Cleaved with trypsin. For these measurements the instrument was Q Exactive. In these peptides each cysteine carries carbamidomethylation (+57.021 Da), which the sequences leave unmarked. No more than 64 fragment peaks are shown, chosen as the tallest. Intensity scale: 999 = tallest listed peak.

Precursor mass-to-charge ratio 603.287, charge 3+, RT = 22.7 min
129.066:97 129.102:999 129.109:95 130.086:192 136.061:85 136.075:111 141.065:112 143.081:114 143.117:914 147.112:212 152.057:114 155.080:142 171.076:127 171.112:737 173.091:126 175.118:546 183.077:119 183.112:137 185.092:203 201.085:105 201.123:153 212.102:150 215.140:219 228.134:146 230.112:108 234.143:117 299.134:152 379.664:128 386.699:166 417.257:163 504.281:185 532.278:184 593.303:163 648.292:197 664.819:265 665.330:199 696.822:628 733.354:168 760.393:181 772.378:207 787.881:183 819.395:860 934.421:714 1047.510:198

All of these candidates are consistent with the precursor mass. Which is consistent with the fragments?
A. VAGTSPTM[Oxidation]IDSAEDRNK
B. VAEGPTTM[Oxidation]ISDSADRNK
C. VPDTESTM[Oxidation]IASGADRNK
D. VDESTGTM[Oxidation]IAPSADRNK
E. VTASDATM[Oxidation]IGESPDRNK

Candidate A. For the b and y ions, the match counts are 10 for A, 4 for B, 3 for C, 3 for D and 4 for E.

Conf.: very high
Peaks accounted for: 147.112: y1, 417.257: y3, 532.278: y4, 819.395: y7, 934.421: y8, 1047.510: y9, 648.292: y11(2+), 696.822: y12(2+), 171.112: b2, 228.134: b3, 129.102: y1-18, 130.086: y1-17, 664.819: y12-64(2+), 143.117: a2, 129.066: internal AG, 173.091: internal AE-28, 183.077: internal AE-18, 185.092: internal SP, 201.085: internal AE, 212.102: internal AGT-18, 230.112: internal AGT